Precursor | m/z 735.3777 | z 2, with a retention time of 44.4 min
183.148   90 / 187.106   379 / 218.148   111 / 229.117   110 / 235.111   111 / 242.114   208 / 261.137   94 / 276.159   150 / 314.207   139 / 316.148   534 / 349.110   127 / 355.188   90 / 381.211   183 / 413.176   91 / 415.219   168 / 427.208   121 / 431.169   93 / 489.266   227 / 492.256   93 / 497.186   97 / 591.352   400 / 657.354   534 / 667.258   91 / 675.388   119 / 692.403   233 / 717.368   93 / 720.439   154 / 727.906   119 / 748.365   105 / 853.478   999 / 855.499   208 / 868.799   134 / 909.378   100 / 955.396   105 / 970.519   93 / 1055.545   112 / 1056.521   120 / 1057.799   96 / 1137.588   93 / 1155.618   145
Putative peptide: SVEVSDPVPAGDAVK, probability 90%
Modifications: none | Chemical formula: C63H104N16O24 | Theoretical neutral mass: 1468.7409 Da | Matched intensity: 43% | Cleavages seen: 6 of 14 | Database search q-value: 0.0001 | Order taken from the database: S1-V2, S5-D6, P7-V8, P9-A10, G11-K15
Annotated peaks: y9 853.478, y7 657.354, b3 316.148, b2 187.106, y5 489.266, b4 415.219, y11 1055.545, int. VE 229.117, y12-NH3 1137.588

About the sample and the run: This one is from Rattus norvegicus. Conditions of this sample: strain: Sprague-Dawley; material: liver tissue. Proteins were proteolysed with trypsin. Acquired on impact II.